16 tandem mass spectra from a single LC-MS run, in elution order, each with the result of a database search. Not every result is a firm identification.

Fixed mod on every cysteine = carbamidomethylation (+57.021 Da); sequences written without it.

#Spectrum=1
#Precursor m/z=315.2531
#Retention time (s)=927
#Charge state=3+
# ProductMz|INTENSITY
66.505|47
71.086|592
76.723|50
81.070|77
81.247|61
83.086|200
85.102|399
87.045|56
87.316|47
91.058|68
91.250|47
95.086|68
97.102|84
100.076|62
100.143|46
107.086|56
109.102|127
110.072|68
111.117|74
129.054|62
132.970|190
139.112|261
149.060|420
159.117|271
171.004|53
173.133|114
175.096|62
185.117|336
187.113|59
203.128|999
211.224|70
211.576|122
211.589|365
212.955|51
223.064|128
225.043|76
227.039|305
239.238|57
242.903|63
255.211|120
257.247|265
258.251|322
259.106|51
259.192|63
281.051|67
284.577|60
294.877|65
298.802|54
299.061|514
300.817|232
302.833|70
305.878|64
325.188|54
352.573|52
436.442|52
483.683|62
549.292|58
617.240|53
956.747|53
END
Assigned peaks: none made
Best candidate: not identified
Observed mass: 942.737 Da

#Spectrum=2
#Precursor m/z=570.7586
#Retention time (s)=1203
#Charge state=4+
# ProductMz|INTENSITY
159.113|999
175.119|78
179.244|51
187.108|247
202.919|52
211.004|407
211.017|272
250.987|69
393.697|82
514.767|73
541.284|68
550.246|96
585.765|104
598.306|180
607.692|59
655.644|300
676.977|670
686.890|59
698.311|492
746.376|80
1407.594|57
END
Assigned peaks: none made
Best candidate: no reliable match
Observed mass: 2279.005 Da

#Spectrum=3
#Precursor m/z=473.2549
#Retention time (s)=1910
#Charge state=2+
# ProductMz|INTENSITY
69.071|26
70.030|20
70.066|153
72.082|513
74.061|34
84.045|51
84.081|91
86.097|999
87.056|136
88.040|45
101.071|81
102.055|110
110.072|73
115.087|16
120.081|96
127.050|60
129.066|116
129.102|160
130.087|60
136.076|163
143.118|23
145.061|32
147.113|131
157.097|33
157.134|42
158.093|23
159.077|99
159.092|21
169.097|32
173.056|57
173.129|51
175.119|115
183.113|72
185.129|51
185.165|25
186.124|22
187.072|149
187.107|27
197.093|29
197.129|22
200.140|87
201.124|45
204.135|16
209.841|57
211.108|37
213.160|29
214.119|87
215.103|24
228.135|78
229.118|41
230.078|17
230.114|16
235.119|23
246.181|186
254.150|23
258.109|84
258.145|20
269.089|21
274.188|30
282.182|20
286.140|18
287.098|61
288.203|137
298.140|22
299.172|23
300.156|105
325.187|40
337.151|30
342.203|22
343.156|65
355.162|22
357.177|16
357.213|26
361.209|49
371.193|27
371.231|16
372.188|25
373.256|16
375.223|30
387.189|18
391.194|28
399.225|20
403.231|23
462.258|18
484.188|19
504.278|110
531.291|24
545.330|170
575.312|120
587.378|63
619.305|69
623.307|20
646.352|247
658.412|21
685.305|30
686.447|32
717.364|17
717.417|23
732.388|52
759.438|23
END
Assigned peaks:
imm. E-H2O	84.045
imm. L/I	86.097
a1	88.040
imm. E	102.055
y1-NH3	158.093
a2	159.077
y1	175.119
b2	187.072
b3	300.156
b4	371.193
y3	391.194
y4	504.278
y5	575.312
y6	646.352
y7	759.438
Best candidate: DAIAAISER
Est. probability: 80%
Observed mass: 944.495 Da
Likely also present: AGEVLVEVK (2+), giving b2 129.066, y1 147.113, y2 246.181, b3 258.109, b4 357.177, y3 375.223, y5 587.378, y6 686.447

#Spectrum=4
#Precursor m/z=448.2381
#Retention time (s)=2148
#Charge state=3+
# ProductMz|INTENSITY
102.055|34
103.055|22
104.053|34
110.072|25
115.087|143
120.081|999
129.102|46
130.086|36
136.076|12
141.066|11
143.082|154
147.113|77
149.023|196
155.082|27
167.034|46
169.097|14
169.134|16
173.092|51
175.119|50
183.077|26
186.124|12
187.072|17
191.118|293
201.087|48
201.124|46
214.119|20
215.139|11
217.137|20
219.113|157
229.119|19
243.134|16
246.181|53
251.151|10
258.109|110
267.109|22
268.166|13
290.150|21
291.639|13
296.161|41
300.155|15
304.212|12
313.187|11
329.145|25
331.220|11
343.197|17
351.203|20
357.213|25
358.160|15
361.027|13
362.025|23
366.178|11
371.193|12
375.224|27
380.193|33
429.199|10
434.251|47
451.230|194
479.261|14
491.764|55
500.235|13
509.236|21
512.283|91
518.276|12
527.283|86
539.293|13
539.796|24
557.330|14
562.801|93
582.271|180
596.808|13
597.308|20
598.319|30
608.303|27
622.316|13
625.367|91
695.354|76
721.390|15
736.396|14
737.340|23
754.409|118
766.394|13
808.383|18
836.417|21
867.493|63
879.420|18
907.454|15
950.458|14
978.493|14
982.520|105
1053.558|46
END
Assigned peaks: none made
Best candidate: not identified
Observed mass: 1341.692 Da

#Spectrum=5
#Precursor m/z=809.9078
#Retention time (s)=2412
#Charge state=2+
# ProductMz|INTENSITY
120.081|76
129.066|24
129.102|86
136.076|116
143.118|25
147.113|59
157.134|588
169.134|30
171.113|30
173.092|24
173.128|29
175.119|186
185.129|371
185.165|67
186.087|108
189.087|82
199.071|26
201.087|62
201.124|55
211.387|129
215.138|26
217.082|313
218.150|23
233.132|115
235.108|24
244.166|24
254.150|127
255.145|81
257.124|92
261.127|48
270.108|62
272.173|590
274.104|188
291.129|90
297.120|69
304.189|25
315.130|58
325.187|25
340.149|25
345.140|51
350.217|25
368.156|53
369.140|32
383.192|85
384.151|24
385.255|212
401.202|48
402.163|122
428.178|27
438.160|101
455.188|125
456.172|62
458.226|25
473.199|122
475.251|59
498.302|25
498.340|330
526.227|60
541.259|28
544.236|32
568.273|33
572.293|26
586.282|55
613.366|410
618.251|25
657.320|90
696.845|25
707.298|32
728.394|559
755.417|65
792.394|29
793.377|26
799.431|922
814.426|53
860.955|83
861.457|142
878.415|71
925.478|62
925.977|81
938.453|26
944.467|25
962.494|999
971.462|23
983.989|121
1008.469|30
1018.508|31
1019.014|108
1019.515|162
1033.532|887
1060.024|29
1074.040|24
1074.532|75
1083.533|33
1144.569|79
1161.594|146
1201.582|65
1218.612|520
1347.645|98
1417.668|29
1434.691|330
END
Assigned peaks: none made
Best candidate: none found
Observed mass: 1617.801 Da

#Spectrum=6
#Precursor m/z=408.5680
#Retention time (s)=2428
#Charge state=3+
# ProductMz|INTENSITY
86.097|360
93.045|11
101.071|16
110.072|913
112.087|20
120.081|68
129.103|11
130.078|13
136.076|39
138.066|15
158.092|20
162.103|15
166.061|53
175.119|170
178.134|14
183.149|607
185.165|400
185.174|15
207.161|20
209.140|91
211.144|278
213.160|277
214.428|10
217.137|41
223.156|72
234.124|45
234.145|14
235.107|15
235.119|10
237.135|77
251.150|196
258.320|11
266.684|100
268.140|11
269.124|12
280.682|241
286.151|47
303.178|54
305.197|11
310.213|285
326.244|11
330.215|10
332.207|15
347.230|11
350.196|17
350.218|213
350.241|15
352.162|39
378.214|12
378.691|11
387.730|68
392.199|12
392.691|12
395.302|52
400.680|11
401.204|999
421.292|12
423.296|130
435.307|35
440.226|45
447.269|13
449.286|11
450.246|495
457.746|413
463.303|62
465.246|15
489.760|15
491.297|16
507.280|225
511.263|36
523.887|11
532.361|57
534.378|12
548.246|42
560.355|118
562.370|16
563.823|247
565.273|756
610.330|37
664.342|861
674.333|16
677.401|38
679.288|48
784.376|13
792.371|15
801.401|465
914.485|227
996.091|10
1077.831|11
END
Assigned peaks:
imm. L/I	86.097
imm. Q	101.071
imm. H	110.072
imm. R-NH3	112.087
imm. F	120.081
y1-NH3	158.092
y1	175.119
a2	183.149
LV-CO internal	185.165
HV-CO internal	209.140
b2	211.144
LV internal	213.160
LH-CO internal	223.156
HV internal	237.135
LH internal	251.150
b5++	280.682
y2-NH3	286.151
y2	303.178
b3	310.213
LVL internal	326.244
b6++	330.215
VLH internal	350.218
HVD internal	352.162
b7++	387.730
y6-H2O++	392.199
y6-NH3++	392.691
a4	395.302
y6++	401.204
b4	423.296
VLHV internal	449.286
y3	450.246
y7++	457.746
LVLH internal	463.303
LHVD internal	465.246
y8++	507.280
a5	532.361
y4-NH3	548.246
b5	560.355
y9++	563.823
y4	565.273
y5	664.342
y6-NH3	784.376
y6	801.401
y7	914.485
Best candidate: PLVLHVDFQR
Est. probability: 90%
Modified residues: none
Formula: C57H90N16O14
Intensity explained: 91%
Observed mass: 1222.682 Da

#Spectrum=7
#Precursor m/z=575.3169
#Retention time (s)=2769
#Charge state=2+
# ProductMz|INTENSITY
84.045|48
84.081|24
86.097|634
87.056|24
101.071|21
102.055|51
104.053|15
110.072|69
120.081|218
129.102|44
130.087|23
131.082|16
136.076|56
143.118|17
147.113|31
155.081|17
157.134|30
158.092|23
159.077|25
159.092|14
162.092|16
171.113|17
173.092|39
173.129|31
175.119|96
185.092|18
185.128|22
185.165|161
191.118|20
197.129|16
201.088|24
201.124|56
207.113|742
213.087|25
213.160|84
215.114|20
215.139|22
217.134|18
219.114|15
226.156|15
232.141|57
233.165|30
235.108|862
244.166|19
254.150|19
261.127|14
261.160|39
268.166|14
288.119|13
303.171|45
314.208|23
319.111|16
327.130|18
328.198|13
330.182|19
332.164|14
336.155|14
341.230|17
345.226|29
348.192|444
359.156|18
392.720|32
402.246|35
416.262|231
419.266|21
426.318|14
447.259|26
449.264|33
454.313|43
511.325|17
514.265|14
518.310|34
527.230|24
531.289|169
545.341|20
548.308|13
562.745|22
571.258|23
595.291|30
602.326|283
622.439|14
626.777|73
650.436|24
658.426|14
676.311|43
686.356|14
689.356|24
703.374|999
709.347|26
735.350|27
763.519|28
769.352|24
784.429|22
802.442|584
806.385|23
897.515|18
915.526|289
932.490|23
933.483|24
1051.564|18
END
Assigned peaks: none made
Best candidate: unidentified
Observed mass: 1148.619 Da

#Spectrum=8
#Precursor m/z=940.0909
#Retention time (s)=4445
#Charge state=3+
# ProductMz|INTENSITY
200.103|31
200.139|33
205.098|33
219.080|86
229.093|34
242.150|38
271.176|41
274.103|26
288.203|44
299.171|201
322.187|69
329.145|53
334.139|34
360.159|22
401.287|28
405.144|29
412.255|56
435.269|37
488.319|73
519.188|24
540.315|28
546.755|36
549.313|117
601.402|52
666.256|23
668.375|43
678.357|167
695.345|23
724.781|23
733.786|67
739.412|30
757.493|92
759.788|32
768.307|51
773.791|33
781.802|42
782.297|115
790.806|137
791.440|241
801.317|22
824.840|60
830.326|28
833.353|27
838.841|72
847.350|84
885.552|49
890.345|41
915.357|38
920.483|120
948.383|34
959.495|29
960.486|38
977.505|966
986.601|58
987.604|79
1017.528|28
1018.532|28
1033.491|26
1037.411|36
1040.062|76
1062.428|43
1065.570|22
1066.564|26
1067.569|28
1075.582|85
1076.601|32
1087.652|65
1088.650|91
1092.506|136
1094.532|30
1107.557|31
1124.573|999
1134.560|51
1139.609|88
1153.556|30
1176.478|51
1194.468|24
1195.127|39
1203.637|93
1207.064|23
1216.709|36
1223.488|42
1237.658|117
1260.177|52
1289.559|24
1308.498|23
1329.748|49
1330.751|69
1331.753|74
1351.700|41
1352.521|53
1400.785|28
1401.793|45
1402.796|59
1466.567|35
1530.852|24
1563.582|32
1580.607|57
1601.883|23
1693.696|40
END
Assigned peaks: none made
Best candidate: none found
Observed mass: 2817.251 Da

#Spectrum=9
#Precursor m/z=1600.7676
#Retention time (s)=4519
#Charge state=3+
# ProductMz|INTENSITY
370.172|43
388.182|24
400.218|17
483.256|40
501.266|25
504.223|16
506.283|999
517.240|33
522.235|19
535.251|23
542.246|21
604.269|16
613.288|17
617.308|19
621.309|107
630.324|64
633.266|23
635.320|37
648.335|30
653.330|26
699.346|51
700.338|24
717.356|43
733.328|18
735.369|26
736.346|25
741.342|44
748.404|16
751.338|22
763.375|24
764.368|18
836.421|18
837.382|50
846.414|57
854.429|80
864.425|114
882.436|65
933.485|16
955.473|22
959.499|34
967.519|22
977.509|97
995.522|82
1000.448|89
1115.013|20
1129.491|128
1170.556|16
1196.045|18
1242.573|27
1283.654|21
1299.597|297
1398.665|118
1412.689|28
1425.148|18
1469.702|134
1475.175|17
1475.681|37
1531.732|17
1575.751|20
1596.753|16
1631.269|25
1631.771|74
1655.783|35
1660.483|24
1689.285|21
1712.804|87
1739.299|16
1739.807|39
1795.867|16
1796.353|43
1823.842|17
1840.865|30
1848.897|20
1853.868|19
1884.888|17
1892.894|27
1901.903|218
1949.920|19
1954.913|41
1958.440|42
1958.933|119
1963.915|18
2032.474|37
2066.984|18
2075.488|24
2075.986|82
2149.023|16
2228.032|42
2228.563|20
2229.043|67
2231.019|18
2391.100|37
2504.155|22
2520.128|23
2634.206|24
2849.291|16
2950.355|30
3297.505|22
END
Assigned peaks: none made
Best candidate: unknown
Observed mass: 4799.281 Da

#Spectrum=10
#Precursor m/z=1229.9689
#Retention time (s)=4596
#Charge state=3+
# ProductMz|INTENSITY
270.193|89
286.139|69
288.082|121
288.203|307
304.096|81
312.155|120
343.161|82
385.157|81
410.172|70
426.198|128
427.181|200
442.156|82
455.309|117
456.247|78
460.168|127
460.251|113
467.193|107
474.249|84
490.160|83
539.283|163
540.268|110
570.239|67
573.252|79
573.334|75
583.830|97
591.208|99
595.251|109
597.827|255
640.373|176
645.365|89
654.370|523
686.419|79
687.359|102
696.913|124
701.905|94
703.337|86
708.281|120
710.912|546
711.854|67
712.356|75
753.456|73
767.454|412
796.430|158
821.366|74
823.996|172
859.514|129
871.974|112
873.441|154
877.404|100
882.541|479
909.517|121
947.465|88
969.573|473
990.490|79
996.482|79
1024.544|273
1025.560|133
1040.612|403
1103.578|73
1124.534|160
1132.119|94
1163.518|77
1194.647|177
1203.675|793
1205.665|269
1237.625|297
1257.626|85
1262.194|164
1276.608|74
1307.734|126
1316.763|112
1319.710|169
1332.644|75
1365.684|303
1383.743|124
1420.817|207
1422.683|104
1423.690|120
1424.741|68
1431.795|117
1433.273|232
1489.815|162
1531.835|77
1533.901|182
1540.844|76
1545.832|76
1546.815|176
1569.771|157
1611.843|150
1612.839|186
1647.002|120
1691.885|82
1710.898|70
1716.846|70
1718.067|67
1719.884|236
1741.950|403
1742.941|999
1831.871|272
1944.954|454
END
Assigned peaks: none made
Best candidate: no reliable match
Observed mass: 3686.885 Da
Seems to contain ions of: VLTMDLHADQIQGFFDIPVDNIYASPVLLGDLR (3+), giving y2 288.203, y4 460.251, y5 573.334, y6 686.419, y8 882.541, y9 969.573, b9 996.482, y10 1040.612, b10 1124.534, y11 1203.675, b11 1237.625, y12 1316.763, b12 1365.684, y14 1545.832, b14 1569.771, b15 1716.846, y16 1741.950, b16 1831.871, b17 1944.954

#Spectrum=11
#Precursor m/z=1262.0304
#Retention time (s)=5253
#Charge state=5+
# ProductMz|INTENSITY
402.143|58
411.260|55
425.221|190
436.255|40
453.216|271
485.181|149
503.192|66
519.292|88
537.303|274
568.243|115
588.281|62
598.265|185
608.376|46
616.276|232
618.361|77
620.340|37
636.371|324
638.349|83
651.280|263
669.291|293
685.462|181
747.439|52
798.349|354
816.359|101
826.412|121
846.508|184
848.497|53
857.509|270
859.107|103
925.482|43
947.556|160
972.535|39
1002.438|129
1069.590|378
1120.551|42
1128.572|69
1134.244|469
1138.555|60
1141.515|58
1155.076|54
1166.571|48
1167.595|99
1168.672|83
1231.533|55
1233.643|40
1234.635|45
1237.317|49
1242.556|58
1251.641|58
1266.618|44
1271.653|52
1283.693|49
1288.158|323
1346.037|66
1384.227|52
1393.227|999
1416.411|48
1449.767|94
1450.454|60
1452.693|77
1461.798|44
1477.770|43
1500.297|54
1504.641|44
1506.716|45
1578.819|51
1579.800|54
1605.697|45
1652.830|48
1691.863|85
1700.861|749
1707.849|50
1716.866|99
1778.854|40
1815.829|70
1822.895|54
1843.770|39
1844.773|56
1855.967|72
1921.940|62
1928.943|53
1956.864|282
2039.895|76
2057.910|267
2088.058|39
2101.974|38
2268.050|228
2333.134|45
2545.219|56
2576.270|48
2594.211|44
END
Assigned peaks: none made
Best candidate: unassigned
Observed mass: 6305.116 Da

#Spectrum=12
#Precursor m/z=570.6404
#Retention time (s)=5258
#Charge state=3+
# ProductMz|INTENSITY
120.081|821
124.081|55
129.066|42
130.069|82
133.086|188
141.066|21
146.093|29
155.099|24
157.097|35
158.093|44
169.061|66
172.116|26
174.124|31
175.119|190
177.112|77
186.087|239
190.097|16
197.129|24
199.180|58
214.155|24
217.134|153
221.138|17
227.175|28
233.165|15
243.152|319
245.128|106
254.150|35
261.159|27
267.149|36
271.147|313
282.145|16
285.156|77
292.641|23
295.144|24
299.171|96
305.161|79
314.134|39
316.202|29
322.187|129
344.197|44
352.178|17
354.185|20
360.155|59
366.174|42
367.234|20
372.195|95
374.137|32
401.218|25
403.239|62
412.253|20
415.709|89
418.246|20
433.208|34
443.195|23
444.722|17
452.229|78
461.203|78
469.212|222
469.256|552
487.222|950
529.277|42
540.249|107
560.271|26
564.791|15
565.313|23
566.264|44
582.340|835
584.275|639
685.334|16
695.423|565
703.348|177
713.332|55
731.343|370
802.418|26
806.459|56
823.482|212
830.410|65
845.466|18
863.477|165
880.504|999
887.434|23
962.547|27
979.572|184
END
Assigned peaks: none made
Best candidate: unidentified
Observed mass: 1708.899 Da

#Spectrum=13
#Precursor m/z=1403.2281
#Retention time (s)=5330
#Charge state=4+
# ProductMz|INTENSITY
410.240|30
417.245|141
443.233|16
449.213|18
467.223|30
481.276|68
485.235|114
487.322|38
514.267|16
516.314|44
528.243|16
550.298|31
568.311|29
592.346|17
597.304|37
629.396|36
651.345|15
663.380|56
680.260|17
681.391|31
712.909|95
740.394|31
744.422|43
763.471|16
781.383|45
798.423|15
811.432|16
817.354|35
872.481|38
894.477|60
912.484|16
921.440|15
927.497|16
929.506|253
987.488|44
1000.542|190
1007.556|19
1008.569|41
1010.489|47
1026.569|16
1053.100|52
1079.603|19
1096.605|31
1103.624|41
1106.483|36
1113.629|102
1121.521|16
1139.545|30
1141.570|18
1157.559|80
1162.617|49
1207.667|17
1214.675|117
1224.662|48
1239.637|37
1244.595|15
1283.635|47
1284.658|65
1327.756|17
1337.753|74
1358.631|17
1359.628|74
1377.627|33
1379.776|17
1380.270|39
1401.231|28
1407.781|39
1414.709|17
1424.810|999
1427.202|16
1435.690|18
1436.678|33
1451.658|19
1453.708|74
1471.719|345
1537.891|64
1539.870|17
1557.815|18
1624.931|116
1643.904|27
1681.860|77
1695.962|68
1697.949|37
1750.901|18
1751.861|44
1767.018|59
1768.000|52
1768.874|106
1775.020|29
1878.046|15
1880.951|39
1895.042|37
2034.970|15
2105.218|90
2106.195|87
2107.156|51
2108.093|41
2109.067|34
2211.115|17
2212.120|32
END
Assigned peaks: none made
Best candidate: no peptide assigned
Observed mass: 5608.883 Da

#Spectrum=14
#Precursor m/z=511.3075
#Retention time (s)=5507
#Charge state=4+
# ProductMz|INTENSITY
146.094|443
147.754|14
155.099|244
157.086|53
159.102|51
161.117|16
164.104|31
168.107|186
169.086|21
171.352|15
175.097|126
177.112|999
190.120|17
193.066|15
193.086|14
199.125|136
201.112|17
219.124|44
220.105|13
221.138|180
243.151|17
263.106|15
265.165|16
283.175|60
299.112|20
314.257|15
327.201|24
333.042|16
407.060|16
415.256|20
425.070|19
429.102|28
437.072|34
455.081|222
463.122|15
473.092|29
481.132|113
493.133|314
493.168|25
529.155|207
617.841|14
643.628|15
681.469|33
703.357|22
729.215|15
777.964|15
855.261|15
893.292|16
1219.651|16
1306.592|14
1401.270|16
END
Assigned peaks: none made
Best candidate: unknown
Observed mass: 2041.201 Da

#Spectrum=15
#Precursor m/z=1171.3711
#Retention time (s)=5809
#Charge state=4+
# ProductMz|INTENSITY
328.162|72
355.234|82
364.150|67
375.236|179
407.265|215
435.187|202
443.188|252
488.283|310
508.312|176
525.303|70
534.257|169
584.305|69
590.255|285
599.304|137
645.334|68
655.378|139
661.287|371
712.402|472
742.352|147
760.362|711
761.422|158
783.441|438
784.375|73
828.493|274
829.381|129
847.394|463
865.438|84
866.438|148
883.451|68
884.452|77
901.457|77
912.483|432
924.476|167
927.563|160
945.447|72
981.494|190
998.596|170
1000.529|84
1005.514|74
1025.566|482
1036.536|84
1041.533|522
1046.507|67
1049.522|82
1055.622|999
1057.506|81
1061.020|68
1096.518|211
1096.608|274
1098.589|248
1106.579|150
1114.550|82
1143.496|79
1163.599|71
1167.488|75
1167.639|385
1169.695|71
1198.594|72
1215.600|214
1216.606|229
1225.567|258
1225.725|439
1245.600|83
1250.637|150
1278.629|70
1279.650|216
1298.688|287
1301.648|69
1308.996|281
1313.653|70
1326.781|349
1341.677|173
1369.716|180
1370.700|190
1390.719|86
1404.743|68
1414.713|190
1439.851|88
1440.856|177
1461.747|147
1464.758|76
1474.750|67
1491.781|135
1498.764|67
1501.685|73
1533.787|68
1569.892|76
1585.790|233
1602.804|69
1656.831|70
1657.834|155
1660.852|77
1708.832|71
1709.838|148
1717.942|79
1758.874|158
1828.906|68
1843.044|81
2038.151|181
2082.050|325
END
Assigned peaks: none made
Best candidate: no confident match
Observed mass: 4681.455 Da

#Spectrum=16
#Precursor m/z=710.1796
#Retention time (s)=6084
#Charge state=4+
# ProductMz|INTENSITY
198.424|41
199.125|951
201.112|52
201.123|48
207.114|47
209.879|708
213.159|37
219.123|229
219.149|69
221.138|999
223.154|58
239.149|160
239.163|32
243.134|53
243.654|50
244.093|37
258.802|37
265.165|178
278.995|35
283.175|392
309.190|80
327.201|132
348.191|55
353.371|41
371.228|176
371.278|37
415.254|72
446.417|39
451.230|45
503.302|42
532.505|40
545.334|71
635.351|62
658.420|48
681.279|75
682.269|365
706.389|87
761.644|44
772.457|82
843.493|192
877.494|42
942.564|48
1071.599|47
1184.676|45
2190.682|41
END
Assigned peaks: none made
Best candidate: unassigned
Observed mass: 2836.689 Da

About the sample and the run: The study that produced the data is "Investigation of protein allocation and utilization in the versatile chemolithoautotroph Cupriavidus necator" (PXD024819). Taxonomy: Cupriavidus necator H16. The study asks how the chemolithoautotroph Cupriavidus necator H16 allocates its proteome across growth conditions. Cells were grown in chemostats limited by fructose, formate, succinate or ammonium, with the dilution (growth) rate raised stepwise from 0.05 to 0.25 per hour. Steady-state proteomes were quantified label-free and used to constrain a resource balance analysis model. Experimental condition: strain: H16 (DSM 428); genome: GCA_000009285.2; material: whole cells; setting: chemostat steady state; medium: minimal medium, ammonium limitation (fructose carbon source); dilution rate: 0.20 per hour. The peptides come from proteins digested with trypsin. Spectra from Q Exactive HF, fragmentation method HCD.